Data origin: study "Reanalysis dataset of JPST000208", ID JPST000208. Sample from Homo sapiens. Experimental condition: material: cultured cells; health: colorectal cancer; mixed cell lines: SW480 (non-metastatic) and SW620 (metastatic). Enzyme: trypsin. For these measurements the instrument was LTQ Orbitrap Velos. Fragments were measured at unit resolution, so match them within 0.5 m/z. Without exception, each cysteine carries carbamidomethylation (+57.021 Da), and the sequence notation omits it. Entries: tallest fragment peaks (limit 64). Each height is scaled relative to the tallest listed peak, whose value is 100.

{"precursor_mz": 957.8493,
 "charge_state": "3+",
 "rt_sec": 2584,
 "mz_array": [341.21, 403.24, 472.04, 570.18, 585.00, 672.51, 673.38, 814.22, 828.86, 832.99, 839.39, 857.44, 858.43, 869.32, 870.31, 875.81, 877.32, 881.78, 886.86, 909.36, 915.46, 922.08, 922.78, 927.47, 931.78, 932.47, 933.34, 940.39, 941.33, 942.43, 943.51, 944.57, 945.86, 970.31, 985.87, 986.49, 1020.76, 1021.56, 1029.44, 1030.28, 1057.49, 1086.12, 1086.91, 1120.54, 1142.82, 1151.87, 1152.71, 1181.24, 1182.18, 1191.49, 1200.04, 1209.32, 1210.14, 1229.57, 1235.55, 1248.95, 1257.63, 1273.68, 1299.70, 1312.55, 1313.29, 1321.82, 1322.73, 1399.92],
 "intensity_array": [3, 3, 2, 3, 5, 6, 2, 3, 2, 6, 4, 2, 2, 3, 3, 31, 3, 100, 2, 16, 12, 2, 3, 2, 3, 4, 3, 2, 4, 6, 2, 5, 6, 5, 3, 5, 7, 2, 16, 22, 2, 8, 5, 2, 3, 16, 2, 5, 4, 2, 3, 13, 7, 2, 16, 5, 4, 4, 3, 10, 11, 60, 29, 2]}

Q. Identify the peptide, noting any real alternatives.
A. TKPQDMISAGGESVAGITAISGKPGDKKK
How sure: 0.99

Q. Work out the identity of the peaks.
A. y(3)+ at 403.24, b(5)+ at 570.18, y(6)+ at 672.51, y(6)+ M+1 at 673.38, y(8)+ at 857.44, y(27)+++ at 881.78, b(28)+++ at 909.36, y(19)++ at 922.08, y(9)+ at 944.57, b(10)+ at 1029.44, y(23)++ at 1086.12, y(24)++ at 1151.87, y(25)++ at 1209.32, b(26)++ at 1235.55, y(27)++ at 1321.82, y(14)+ at 1399.92

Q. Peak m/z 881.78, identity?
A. It is y(27)+++ at m/z 881.78: the last 27 residues (PQDMISAGGESVAGITAISGKPGDKKK), charge 3+.

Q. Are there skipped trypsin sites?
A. The sequence shows 2: after K27 and K28.